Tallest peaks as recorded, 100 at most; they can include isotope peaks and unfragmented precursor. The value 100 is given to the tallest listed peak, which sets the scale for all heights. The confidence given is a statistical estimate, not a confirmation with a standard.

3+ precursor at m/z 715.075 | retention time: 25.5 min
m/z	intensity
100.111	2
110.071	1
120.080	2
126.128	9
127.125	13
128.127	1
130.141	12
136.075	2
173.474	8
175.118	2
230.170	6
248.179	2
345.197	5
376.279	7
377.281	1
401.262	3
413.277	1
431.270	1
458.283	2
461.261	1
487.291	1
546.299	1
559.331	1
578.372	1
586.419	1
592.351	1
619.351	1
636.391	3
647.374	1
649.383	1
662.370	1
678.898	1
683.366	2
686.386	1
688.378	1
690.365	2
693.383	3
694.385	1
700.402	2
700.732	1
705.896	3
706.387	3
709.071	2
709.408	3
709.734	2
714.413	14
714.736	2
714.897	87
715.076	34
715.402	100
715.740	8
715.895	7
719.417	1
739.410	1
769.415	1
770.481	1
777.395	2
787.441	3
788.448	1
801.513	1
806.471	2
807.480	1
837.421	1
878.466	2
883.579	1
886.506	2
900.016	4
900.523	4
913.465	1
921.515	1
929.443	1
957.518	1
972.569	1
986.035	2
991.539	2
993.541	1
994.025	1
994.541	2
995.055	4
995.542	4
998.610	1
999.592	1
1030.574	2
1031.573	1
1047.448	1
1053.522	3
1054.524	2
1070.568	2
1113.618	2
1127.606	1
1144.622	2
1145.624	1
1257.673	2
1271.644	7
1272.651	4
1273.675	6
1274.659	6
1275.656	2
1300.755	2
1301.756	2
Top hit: (tmt)-DTIVEVLNGGDATK(tmt)PR
Estimated confidence: very high
Molecular formula: C87[13C]8H161N23[15N]2O30 | Calculated mass: 2142.2050 Da | Share of listed intensity explained: 25% | Cleavages seen: 9 of 15 | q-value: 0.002 | Cleavage: one end was not made by the enzyme | Order not fixed by the main ion series: T2-I3, V4-E5, G10-D11, A12-P15
Assigned peaks: y1 at 175.118 | y5 at 801.513 | y5 2+ at 401.262 | y7 2+ at 487.291 | y8 at 1030.574 | y9 at 1144.622 | y11 2+ at 678.898 | y15 2+ at 900.016 | b1 at 345.197 | b3 at 559.331 | b5 at 787.441 | b6 at 886.506 | b7 at 999.592 | b8 at 1113.618 | y9-NH3 at 1127.606 | b5-H2O at 769.415 | parent-H2O 3+ at 709.071 | parent-NH3 3+ at 709.408 | parent 3+ at 715.076 | tag ion at 230.170 | reporter ion at 126.128 | reporter ion at 127.125 | reporter ion at 128.127 | reporter ion at 130.141 | b5 M+1 at 788.448 | y15 2+ M+1 at 900.523 | y8 M+1 at 1031.573 | y9 M+1 at 1145.624

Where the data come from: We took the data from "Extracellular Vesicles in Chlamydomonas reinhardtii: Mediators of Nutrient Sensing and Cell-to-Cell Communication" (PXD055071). The sample was sourced from Chlamydomonas reinhardtii. Sample conditions: material: extracellular vesicles from culture medium. The digesting enzyme was trypsin. Tandem mass spectra were obtained on Orbitrap Fusion by means of HCD fragmentation.